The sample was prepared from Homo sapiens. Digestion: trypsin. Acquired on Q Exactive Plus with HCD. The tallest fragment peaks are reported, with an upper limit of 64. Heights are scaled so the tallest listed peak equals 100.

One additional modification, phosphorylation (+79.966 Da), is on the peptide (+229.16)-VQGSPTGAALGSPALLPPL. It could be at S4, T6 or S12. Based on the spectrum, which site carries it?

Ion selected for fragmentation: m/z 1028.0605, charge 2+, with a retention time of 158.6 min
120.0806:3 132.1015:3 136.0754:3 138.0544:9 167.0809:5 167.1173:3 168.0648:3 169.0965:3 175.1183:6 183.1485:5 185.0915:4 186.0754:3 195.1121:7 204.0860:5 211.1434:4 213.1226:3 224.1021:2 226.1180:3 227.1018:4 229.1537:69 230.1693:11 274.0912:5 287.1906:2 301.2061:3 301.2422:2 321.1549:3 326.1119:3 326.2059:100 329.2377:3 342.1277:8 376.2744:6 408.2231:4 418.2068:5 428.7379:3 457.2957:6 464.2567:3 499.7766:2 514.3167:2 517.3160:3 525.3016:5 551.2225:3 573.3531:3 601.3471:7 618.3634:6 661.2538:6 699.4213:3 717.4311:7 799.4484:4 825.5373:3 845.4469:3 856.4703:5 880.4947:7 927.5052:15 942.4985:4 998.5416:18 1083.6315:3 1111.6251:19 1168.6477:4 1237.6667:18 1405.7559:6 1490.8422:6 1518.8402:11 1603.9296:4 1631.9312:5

So it is S12: (+229.16)-VQGSPTGAALGS(+79.97)PALLPPL. The assignment to S12 agrees with b8 at 927.5052, b9 at 998.5416 and b10 at 1111.6251, while the assignment to T6 does not. Checked against b8 at 927.5052, b9 at 998.5416 and b10 at 1111.6251: S12 fits, no fit for S4.

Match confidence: 0.99
Fragment ions: y3 (326.2059), y2 (229.1537), b10 (1111.6251), b12-H3PO4 (1237.6667), b9 (998.5416), b8 (927.5052), cleaved tag (230.1693), b15-H3PO4 (1518.8402), b4 (601.3471), internal PP (195.1121), b14-H3PO4 (1405.7559), b2 (457.2957), internal SP-H2O (167.0809), b16-H3PO4 (1631.9312), b7 (856.4703), b6 (799.4484), internal SP (185.0915), y2-H2O (211.1434), b11 (1168.6477), internal PP-CO (167.1173), a10 (1083.6315), a4 (573.3531), y1 (132.1015), internal PA (169.0965), b1 (329.2377), a1 (301.2422), b3 (514.3167)